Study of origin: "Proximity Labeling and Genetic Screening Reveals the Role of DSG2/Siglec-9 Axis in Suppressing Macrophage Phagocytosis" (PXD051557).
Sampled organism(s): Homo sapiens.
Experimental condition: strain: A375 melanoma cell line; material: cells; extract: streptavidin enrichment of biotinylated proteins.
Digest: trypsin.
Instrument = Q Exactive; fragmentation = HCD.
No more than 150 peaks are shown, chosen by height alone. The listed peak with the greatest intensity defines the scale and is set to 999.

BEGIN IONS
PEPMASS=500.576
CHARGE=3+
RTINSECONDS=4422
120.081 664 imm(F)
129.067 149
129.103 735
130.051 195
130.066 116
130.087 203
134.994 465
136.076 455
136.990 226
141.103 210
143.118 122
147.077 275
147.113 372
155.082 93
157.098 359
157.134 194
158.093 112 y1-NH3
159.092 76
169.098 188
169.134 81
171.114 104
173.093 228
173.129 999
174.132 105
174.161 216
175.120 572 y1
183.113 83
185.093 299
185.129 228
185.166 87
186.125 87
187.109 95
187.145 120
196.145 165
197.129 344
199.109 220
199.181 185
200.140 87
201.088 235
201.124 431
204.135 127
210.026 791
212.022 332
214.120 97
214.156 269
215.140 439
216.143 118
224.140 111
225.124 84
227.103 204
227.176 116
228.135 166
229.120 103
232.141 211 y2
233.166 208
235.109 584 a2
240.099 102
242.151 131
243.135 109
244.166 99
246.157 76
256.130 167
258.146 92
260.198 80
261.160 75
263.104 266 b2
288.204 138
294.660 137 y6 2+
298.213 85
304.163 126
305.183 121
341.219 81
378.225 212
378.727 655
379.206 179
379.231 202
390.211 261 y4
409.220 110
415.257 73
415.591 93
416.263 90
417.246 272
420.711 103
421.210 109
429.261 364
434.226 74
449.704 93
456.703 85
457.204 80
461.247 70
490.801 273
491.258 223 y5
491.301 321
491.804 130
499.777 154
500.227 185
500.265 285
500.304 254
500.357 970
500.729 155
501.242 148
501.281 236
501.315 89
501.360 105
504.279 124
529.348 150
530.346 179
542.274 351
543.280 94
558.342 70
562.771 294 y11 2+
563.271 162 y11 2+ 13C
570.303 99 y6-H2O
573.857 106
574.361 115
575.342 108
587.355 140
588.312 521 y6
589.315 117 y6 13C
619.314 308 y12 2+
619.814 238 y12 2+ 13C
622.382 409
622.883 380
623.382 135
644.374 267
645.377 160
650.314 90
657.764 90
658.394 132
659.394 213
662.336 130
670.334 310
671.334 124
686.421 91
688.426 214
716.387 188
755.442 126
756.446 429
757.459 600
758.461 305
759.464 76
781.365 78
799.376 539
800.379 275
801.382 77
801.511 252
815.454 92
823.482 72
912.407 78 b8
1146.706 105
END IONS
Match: DFIIQTGDPTGTGR with a sodium ion in place of a proton (+21.982 Da) (unlocalised)
How sure: 0.90
From protein: Peptidyl-prolyl cis-trans isomerase-like 4 (PPIL4, Q8WUA2); Position in protein: 48-61; Organism: Homo sapiens